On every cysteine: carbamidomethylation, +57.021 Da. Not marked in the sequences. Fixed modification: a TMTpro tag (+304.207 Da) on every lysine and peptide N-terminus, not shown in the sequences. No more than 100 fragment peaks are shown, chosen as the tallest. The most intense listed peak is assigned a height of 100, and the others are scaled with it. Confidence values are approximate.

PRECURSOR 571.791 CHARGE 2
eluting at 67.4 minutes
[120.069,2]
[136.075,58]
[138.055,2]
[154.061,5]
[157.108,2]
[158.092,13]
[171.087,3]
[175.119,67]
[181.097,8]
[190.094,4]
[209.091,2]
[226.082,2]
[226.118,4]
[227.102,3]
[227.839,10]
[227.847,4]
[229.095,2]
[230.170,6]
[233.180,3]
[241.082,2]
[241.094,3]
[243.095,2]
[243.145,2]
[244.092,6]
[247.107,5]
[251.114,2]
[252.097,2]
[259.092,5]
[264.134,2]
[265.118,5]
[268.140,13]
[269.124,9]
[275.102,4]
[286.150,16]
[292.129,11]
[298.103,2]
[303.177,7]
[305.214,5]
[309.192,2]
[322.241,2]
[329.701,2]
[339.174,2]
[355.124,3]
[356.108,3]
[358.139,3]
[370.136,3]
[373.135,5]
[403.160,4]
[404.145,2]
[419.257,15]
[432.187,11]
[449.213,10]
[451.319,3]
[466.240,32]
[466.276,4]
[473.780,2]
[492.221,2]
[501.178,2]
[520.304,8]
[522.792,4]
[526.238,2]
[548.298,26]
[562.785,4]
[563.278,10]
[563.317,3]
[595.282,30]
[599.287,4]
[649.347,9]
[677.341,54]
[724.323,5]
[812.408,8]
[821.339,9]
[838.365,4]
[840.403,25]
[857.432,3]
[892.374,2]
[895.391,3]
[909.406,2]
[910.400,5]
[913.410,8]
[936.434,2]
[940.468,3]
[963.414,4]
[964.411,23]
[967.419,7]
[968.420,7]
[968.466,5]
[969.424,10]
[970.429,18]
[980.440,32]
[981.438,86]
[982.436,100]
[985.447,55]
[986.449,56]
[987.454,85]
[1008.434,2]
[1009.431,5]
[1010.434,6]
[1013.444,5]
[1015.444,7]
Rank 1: NEEYGAR
Conf.: fairly high
Theoretical neutral mass: 1141.5688 Da
Explained intensity: 36%
Cleavages seen: 5 of 6
Protein: MAX gene-associated protein (MGA, Q8IWI9)
Specificity: one end was not made by the enzyme
Order not fixed by the main ion series: G5-A6
Identified fragments: 175.119: y1, 136.075: immonium Y, 677.341: b3, 466.240: y4, 595.282: y5, 548.298: b2, 840.403: b4, 286.150: y3-NH3, 419.257: b1, 158.092: y1-NH3, 292.129: internal-YGA, 563.278: precursor-NH3^2, 449.213: y4-NH3, 649.347: a3, 520.304: a2, 812.408: a4, 303.177: y3, 305.214: tag ion, 968.466: b6, 724.323: y6, 562.785: precursor-H2O^2, 940.468: a6, 157.108: y1-H2O

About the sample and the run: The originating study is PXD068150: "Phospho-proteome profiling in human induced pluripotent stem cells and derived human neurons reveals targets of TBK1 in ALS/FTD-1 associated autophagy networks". Organism of origin: Homo sapiens. Proteolytic enzyme: trypsin. Fragmentation by HCD.